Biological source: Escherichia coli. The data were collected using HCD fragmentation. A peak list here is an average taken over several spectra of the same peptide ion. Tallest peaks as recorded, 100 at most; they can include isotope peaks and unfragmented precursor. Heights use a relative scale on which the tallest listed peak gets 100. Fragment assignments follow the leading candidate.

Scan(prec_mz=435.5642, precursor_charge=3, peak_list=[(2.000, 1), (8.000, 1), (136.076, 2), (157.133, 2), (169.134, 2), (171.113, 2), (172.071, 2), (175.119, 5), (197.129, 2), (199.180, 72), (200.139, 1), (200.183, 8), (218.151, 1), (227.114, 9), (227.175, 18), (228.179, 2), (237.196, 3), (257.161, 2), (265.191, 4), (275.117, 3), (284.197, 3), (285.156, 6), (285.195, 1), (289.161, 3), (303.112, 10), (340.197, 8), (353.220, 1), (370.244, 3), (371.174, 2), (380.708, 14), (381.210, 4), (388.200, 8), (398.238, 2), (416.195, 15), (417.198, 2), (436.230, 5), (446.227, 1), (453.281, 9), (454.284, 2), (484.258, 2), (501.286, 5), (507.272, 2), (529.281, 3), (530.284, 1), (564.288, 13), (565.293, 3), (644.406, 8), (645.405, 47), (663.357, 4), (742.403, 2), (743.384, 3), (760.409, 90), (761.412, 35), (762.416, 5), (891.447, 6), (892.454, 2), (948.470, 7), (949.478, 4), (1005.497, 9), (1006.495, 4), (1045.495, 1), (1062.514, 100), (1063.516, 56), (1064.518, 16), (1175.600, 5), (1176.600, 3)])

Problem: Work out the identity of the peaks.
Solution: 169.13 int(PV-CO), 171.11 int(IG), 172.07 int(GGG), 175.12 y1, 197.13 int(PV), 199.18 a2, 200.18 a2 iso1, 227.18 b2, 228.18 b2 iso1, 284.20 b3, 285.16 int(IGGG), 285.20 b3 iso1, 289.16 y3, 370.24 a5, 380.71 y8++, 381.21 y8++ iso1, 398.24 b5, 507.27 y5, 529.28 int(PVGAFG), 530.28 int(PVGAFG) iso1, 564.29 y6, 565.29 y6 iso1, 663.36 y7, 743.38 y8-NH3, 760.41 y8, 761.41 y8 iso1, 762.42 y8 iso2

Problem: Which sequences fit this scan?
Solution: IIGGGM(ox)PVGAFGGR
ID confidence: 0.99
Next best: n/a

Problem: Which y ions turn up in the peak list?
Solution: y1, y3, y5, y6, y7 and y8.

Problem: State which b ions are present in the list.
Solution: b2, b3 and b5.

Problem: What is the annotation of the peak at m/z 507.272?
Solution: The ion y5 gives the peak at m/z 507.272; it corresponds to the last 5 residues (AFGGR), charge 1+.